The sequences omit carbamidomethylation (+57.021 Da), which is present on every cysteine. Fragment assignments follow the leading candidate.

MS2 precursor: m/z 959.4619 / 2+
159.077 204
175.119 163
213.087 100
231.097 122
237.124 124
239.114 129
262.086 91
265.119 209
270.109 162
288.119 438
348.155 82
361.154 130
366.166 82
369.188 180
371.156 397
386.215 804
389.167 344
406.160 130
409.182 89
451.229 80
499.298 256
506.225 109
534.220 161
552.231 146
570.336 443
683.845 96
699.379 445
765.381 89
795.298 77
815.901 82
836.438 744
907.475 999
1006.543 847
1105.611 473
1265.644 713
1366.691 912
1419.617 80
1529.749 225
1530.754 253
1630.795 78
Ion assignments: y1 = 175.119, y3 = 386.215, y4 = 499.298, y5 = 570.336, y6 = 699.379, y7 = 836.438, y8 = 907.475, y9 = 1006.543, y10 = 1105.611, y11 = 1265.644, y12 = 1366.691, y12 2+ = 683.845, y13 = 1529.749, y13 2+ = 765.381, y14 = 1630.795, y14 2+ = 815.901, b2 = 159.077, b3 = 288.119, b4 = 389.167, b5 = 552.231, b13 = 1419.617, y3-NH3 = 369.188, b3-H2O = 270.109, b4-H2O = 371.156, b5-H2O = 534.220, b7-H2O = 795.298, ET-H2O internal = 213.087, ET internal = 231.097, TY-CO internal = 237.124, TC internal = 262.086, TY internal = 265.119, TYT-H2O internal = 348.155, TCV internal = 361.154, TYT internal = 366.166, AHEA internal = 409.182, HEAL internal = 451.229, y13 13C = 1530.754
Ranked matches:
- TGETYTCVVAHEALPNR - confident
Formula: C81H128N24O28S
Calculated mass: 1916.9051 Da
Mass error: +2.2 ppm
Backbone bonds with an ion: 14 of 16
Protein: Immunoglobulin heavy constant mu (IGHM, P01871)
Residues the ladder does not order: T1-G2, P15-N16

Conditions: The sample was obtained from Homo sapiens. Conditions of this sample: clinical group: histologically normal; time: adult; material: urinary bladder; extract: basic reversed-phase peptide fractionation; method: basic reversed-phase fractionation, LTQ Orbitrap Elite; fraction: 02. Precursors were fragmented using HCD.